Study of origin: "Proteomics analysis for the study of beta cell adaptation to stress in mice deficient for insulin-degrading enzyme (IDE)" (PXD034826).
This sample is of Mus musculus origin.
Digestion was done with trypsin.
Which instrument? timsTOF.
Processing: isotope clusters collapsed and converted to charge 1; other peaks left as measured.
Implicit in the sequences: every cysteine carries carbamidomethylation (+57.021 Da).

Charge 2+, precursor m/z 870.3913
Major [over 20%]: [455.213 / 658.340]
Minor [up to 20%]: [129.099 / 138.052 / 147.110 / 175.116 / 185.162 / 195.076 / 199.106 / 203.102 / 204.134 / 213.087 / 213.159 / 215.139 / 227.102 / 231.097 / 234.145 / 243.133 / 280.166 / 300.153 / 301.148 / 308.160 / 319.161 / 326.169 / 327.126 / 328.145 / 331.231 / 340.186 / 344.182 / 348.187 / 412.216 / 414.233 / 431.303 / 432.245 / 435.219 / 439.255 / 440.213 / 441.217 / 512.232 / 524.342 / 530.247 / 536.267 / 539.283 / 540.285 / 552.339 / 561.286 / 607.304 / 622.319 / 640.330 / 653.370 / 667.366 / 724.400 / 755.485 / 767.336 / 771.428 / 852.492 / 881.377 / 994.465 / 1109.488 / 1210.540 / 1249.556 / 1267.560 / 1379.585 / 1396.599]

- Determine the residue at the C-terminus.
  K, that is, lysine.

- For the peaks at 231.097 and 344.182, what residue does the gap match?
  The distance between the peaks is 113.085, which fits the residue mass of leucine or isoleucine (L/I), 113.084.

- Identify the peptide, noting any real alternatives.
  ETLEGTDLNCATSNSK (prob. 99%)

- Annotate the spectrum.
  455.213 is b4-H2O, 1267.560 is y12, 213.087 is b2-H2O, 881.377 is y8, 326.169 is b3-H2O, 1109.488 is y10, 536.267 is y5, 767.336 is y7, 231.097 is b2, 994.465 is y9, 435.219 is y4, 512.232 is b5-H2O, 607.304 is y6, 530.247 is b5, 1249.556 is y12-H2O, 1396.599 is y13, 344.182 is b3, 234.145 is y2, 1210.540 is y11, 348.187 is y3, 203.102 is a2, 1379.585 is y13-NH3, 300.153 is internal LEG

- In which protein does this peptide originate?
  A-kinase anchor protein 13 (Akap13, E9Q394), residues 1139 to 1154.

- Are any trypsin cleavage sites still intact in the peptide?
  No.

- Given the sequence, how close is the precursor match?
  We calculate m/z 870.3913, so the error is +0.1 ppm.